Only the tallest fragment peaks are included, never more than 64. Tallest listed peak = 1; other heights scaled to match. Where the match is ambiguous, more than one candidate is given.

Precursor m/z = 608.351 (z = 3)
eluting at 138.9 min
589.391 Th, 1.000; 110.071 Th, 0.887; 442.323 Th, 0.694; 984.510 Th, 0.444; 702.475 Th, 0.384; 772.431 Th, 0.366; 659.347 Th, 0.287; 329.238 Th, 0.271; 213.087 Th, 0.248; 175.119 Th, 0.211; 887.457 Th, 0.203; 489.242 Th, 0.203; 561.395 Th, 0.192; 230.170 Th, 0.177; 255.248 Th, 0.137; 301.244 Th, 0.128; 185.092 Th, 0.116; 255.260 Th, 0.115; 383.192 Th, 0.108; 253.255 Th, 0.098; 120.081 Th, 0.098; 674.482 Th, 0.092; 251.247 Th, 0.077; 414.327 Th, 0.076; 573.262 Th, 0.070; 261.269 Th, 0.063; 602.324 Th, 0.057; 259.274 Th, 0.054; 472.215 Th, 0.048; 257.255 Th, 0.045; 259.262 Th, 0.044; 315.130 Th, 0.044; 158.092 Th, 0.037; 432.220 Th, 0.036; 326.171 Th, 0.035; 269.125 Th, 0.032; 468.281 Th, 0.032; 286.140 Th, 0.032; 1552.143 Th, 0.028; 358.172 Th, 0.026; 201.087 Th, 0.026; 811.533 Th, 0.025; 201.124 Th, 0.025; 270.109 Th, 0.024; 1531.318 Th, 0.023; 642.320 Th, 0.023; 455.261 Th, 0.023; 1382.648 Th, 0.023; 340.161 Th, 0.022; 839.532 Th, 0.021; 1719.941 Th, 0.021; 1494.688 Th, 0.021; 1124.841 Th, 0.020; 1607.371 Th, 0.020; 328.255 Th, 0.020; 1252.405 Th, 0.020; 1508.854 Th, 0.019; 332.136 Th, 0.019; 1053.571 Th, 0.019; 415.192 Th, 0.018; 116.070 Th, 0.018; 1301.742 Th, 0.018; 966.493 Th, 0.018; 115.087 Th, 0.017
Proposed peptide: [TMT6plex]-VLFLHPDLGIGGAER - very strong, 99%
Molecular formula: C81[13C]4H136N21[15N]O22; Monoisotopic mass: 1822.0304 Da; Matched intensity: 85%; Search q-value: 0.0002; Order taken from the database: G12-E14
Annotated peaks: 175.119 = y1 | 432.220 = y4 | 489.242 = y5 | 602.324 = y6 | 659.347 = y7 | 772.431 = y8 | 887.457 = y9 | 984.510 = y10 | 329.238 = b1 | 442.323 = b2 | 589.391 = b3 | 702.475 = b4 | 839.532 = b5 | 158.092 = y1-NH3 | 358.172 = y3-NH3 | 415.192 = y4-NH3 | 472.215 = y5-NH3 | 642.320 = y7-NH3 | 966.493 = y10-H2O | 301.244 = a1 | 414.327 = a2 | 561.395 = a3 | 674.482 = a4 | 811.533 = a5 | 185.092 = internal PD-CO | 201.087 = internal AE | 213.087 = internal PD | 286.140 = internal DLG | 315.130 = internal GGAE | 326.171 = internal PDL | 383.192 = internal PDLG | 110.071 = imm. H | 120.081 = imm. F | 230.170 = whole tag

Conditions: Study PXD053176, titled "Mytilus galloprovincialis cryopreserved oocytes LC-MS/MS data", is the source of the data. Sample: Mytilus galloprovincialis. Recorded for this sample: material: oocytes; multiplexed conditions: seawater control, DMSO 1.5 M, ethylene glycol 1.5 M, each cryoprotectant with flash freezing or monitored slow freezing; fraction: 7. The peptides come from proteins digested with trypsin. Recorded on LTQ Orbitrap Elite.